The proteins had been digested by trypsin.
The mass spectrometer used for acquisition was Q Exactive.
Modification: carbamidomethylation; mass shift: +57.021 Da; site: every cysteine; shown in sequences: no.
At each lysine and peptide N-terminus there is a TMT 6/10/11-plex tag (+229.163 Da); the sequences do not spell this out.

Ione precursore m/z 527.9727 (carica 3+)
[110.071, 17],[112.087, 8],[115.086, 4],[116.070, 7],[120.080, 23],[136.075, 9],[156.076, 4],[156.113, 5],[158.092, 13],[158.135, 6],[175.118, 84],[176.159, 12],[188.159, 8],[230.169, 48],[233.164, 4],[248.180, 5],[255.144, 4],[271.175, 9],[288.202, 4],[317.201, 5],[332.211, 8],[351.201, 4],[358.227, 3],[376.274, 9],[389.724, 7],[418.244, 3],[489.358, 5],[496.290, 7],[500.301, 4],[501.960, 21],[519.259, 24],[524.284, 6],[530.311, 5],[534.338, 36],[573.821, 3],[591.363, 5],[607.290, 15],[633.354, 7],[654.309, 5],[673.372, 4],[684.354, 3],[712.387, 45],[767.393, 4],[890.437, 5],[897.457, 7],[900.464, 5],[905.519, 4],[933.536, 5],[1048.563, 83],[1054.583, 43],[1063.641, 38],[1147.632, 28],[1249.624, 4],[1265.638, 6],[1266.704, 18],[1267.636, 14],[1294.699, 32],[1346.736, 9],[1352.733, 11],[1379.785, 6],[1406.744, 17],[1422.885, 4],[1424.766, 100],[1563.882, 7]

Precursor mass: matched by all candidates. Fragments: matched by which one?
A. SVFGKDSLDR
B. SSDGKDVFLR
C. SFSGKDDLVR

SSDGKDVFLR, option B.

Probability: 99%
Explained peaks:
175.118,y1
288.202,y2
534.338,y4
1063.641,y7
633.354,y9^2
317.201,b1
519.259,b3
933.536,b5
1048.563,b6
1147.632,b7
1294.699,b8
158.092,y1-17
271.175,y2-17
418.244,y3-17
1266.704,a8
530.311,int. DGK
112.087,imm(R-17)
120.080,imm(F)
230.169,intact tag